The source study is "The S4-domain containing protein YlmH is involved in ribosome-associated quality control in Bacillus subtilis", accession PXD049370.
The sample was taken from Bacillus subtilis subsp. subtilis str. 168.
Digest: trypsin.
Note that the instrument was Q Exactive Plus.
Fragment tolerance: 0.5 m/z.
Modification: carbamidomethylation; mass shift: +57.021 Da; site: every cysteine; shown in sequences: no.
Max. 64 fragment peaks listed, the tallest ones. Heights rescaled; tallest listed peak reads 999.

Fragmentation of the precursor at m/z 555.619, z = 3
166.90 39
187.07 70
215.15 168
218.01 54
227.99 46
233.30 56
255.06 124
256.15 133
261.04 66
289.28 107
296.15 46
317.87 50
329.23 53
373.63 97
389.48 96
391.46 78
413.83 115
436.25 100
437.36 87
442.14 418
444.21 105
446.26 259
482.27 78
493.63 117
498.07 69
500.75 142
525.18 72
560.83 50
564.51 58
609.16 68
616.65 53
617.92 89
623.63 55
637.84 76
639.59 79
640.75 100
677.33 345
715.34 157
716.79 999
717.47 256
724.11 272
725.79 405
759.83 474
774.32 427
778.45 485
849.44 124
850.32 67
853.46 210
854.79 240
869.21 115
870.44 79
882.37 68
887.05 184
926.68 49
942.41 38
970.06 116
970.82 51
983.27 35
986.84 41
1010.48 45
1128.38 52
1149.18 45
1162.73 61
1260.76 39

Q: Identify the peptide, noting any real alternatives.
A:
1) TLSDEDLLTLQM[Oxidation]AAK (prob. 0.99)

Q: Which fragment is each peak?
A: 187.07 (a2); 215.15 (b2); 218.01 (y2); 289.28 (y3); 389.48 (y7^2); 436.25 (y4); 444.21 (b8^2); 446.26 (y8^2); 677.33 (y6); 715.34 (b13-H2O^2); 725.79 (y13^2); 759.83 (b14^2); 774.32 (b7); 778.45 (y7)